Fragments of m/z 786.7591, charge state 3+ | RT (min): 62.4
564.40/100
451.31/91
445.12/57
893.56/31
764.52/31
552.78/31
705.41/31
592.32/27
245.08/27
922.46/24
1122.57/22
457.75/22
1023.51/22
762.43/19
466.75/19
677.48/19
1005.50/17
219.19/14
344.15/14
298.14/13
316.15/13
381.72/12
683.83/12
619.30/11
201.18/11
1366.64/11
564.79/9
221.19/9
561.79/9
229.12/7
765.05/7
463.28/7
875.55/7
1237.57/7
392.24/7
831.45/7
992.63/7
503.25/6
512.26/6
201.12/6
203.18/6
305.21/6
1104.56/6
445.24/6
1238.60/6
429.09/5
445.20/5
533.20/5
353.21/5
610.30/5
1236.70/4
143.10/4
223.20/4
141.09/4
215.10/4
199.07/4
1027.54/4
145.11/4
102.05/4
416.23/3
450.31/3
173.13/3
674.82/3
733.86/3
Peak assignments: 564.40 is y2, 451.31 is y1, 893.56 is y5, 764.52 is y4, 705.41 is b4, 592.32 is b3, 245.08 is int. DE, 922.46 is b6, 1122.57 is b8, 1023.51 is b7, 762.43 is b5, 677.48 is y3, 1005.50 is b7-H2O, 344.15 is int. VDE, 298.14 is int. TVD-H2O, 316.15 is int. TVD, 1366.64 is b10, 229.12 is int. EV, 463.28 is b2, 875.55 is y5-H2O, 392.24 is b1, 992.63 is y6, 201.12 is int. TV, 305.21 is cleaved tag, 1104.56 is b8-H2O, 445.20 is int. TVDE, 1236.70 is y8, 215.10 is int. VD, 102.05 is imm(E), 173.13 is int. TV-CO
Peptide: [iTRAQ8plex]-SAELGC[Carbamidomethyl]TVDEVESLIK[iTRAQ8plex]
Conf.: near certain
Molecular formula: C87[13C]14H172N24[15N]2O35S | Monoisotopic mass: 2357.2610 Da | Matched intensity: 64% | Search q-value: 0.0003 | Source protein: Spectrin beta chain, non-erythrocytic 2 (Sptbn2, Q9QWN8) | Location: 2038-2053 | Measured neutral mass: 2357.255 Da

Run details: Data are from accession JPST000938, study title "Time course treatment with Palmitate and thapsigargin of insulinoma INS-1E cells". Material from Rattus rattus was analysed. Experimental condition: material: INS-1E insulinoma cells; strain: INS-1E. The protease used was trypsin. The mass spectrometer used was LTQ Orbitrap Velos, with HCD as the fragmentation method.